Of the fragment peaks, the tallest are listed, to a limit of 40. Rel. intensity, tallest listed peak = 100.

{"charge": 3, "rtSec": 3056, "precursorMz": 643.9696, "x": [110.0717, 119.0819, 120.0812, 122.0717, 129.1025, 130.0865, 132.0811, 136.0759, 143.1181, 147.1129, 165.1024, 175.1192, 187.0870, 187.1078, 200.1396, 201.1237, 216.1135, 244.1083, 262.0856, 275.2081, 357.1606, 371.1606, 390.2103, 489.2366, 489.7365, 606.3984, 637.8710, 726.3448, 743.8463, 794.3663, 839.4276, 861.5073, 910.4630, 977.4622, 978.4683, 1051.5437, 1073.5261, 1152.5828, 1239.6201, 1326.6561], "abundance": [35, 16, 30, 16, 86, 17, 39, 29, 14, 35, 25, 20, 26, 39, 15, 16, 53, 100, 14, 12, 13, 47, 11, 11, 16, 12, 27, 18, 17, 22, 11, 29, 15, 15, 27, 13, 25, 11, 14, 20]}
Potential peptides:
1. GWVTC(cam)SSTDNTDLAFKK, 99%
Molecular formula: C83H128N22O29S; Calculated mass: 1928.8938 Da; Matched intensity: 44%; Protein: StAR-related lipid transfer protein 13 (STARD13, Q9Y3M8); Location: 927-943; Taxon: Homo sapiens; Neutral mass: 1928.887 Da
What each peak is:
m/z 147.1129: y1
m/z 275.2081: y2
m/z 606.3984: y5
m/z 1051.5437: y9
m/z 1152.5828: y10
m/z 1239.6201: y11
m/z 1326.6561: y12
m/z 743.8463: y13^2
m/z 794.3663: y14^2
m/z 244.1083: b2
m/z 129.1025: y1-18
m/z 130.0865: y1-17
m/z 216.1135: a2
m/z 120.0812: immonium F

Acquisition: The biological source of the sample is Homo sapiens. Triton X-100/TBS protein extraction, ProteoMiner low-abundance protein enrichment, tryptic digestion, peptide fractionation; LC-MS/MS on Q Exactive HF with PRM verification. Conditions of this sample: material: kidney tissue; method: LC-MS/MS, Q Exactive HF. The proteins were cleaved with trypsin. The spectra were recorded with HCD fragmentation.